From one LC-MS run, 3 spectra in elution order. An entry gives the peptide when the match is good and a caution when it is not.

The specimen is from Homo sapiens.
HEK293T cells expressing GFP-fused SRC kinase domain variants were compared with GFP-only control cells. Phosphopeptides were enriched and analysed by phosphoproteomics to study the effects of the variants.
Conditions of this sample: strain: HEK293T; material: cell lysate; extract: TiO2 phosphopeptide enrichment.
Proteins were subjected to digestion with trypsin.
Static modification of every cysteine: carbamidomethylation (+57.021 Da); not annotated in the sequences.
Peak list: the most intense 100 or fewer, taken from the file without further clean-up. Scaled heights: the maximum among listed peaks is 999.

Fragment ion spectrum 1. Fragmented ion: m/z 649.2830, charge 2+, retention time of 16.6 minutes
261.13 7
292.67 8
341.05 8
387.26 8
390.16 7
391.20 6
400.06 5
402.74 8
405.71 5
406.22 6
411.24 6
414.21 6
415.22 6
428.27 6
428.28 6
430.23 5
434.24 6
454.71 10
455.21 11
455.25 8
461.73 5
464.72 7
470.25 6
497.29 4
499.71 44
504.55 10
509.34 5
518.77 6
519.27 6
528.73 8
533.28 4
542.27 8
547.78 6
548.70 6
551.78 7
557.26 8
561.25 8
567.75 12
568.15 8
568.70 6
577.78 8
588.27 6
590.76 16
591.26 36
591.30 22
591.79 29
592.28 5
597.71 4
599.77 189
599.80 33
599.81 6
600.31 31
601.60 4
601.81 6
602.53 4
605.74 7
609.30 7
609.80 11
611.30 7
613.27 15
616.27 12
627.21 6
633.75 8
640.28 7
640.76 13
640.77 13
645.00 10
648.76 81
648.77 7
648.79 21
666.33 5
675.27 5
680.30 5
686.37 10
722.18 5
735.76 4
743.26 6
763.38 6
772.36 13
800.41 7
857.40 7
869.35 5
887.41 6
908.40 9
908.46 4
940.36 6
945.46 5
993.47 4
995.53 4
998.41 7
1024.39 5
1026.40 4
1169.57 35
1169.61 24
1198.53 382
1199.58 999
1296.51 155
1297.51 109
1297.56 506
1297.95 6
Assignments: [(261.13, "b2"), (292.67, "y5-H3PO4²⁺"), (390.16, "b3"), (405.71, "y7-H3PO4²⁺"), (454.71, "y7²⁺"), (455.21, "y7²⁺ M+1"), (518.77, "y9-H3PO4²⁺"), (519.27, "y9-H3PO4²⁺ M+1"), (567.75, "y9²⁺"), (588.27, "a5"), (616.27, "b5"), (640.28, "p-H2O²⁺"), (640.77, "p-NH3²⁺"), (772.36, "b6"), (908.40, "y7"), (1297.56, "p")]
Rank 1: YPEPERPS(+79.97)SR, low; or YPEPERPSS(+79.97)R, low
Positional isomers that this scan does not fully resolve.
Taxon: Homo sapiens

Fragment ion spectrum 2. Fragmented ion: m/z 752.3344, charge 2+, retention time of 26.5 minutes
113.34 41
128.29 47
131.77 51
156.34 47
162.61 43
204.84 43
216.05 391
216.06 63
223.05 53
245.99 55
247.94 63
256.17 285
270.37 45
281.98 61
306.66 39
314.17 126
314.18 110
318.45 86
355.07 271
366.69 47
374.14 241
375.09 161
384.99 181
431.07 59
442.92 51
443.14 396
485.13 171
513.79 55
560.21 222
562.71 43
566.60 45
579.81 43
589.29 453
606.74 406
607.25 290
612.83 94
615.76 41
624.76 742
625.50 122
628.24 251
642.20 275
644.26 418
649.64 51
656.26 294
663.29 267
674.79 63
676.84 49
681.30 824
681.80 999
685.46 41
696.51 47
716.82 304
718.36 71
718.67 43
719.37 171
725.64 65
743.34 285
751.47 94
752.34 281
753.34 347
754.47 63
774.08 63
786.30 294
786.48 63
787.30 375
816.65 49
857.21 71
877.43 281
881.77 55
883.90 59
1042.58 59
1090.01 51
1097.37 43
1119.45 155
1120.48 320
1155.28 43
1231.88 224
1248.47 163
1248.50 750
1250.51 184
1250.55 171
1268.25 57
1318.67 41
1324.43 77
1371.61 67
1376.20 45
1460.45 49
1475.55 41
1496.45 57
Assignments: [(256.17, "b3"), (314.17, "AIE internal"), (624.76, "y10²⁺"), (628.24, "b5"), (681.30, "y11²⁺"), (681.80, "y11²⁺ M+1"), (716.82, "y12²⁺"), (718.36, "y6"), (743.34, "p-H2O²⁺"), (752.34, "p²⁺"), (786.30, "b7"), (1119.45, "y9"), (1248.50, "y10")]
Rank 1: AAIEY(+79.97)GTEEDVVK, high
Mods: phosphorylation on Y5
Matched intensity: 36%
Taxon: Homo sapiens
Order not shown by the fragments: G6-T7, E8-K13

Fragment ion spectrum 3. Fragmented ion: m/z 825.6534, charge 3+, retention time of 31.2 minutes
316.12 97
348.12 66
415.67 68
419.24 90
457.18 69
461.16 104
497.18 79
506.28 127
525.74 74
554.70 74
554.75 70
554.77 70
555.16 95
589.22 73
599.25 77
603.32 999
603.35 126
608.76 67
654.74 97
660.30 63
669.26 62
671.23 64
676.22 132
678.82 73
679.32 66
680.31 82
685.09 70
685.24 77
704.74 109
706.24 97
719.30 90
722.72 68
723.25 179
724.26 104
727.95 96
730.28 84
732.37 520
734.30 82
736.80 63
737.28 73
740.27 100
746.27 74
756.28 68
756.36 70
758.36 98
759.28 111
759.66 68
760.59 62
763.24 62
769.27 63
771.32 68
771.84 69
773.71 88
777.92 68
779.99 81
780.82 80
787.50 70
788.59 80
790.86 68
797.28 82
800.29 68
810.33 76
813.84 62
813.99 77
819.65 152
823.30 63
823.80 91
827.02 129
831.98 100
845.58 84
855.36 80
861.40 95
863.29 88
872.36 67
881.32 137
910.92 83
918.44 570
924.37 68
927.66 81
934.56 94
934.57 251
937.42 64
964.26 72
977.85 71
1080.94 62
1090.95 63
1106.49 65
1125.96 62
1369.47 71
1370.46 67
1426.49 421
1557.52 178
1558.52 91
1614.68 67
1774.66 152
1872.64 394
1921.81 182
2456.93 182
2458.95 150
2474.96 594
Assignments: [(316.12, "GEE internal"), (419.24, "y3"), (457.18, "b4-H3PO4"), (506.28, "y4"), (555.16, "b4"), (603.32, "y5"), (676.22, "b12-H2O²⁺"), (685.24, "b12²⁺"), (704.74, "b13-H2O²⁺"), (723.25, "b6"), (724.26, "b6 M+1"), (730.28, "b14-H3PO4²⁺"), (732.37, "y6"), (819.65, "p-H2O³⁺"), (823.30, "b16-H3PO4²⁺"), (823.80, "b16-H3PO4²⁺ M+1"), (861.40, "y7"), (863.29, "b16-H2O²⁺"), (881.32, "b8"), (918.44, "y8"), (1106.49, "y10"), (1369.47, "b12"), (1370.46, "b12 M+1"), (1426.49, "b13"), (1557.52, "b14"), (1558.52, "b14 M+1"), (1774.66, "b17-H3PO4"), (1872.64, "b17"), (2474.96, "p")]
Rank 1: HS(+79.97)SYPAGTEDDEGMGEEPSPFR, low; or HSS(+79.97)YPAGTEDDEGMGEEPSPFR, very low; or HSSY(+79.97)PAGTEDDEGMGEEPSPFR, very low
Positional isomers that this scan does not fully resolve.
Taxon: Homo sapiens